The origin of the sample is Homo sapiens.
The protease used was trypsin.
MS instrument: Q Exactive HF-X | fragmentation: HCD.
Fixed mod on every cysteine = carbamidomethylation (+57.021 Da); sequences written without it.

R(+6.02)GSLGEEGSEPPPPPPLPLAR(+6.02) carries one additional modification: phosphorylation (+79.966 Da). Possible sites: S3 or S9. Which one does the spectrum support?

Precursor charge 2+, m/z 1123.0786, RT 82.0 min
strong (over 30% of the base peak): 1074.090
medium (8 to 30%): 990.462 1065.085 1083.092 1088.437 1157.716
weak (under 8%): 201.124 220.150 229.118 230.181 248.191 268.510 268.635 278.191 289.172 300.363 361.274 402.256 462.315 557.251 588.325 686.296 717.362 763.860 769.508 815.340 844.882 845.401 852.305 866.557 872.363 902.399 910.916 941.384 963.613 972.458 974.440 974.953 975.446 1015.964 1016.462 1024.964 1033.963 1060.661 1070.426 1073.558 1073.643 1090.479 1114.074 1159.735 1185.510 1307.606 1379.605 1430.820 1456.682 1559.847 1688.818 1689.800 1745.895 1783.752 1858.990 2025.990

Site: S3. Peptide: R(+6.02)GS(+79.97)LGEEGSEPPPPPPLPLAR(+6.02). Supporting ion data: b7 at 815.340, y14 at 1430.820 and y17 at 1745.895. Fit: S3, not S9.

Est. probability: 0.99
Peak annotations: 220.150 -> b2 | 289.172 -> b3-H3PO4 | 402.256 -> b4-H3PO4 | 462.315 -> y4 | 557.251 -> b5 | 588.325 -> b6-H3PO4 | 686.296 -> b6 | 717.362 -> b7-H3PO4 | 769.508 -> y7 | 815.340 -> b7 | 866.557 -> y8 | 872.363 -> b8 | 941.384 -> b9-H2O | 963.613 -> y9 | 990.462 -> b10-H3PO4 | 1060.661 -> y10 | 1070.426 -> b10-H2O | 1074.090 -> parent-H3PO4++ | 1088.437 -> b10 | 1114.074 -> parent-H2O++ | 1157.716 -> y11 | 1185.510 -> b11 | 1379.605 -> b13 | 1430.820 -> y14 | 1559.847 -> y15 | 1745.895 -> y17 | 1858.990 -> y18 | 2025.990 -> y19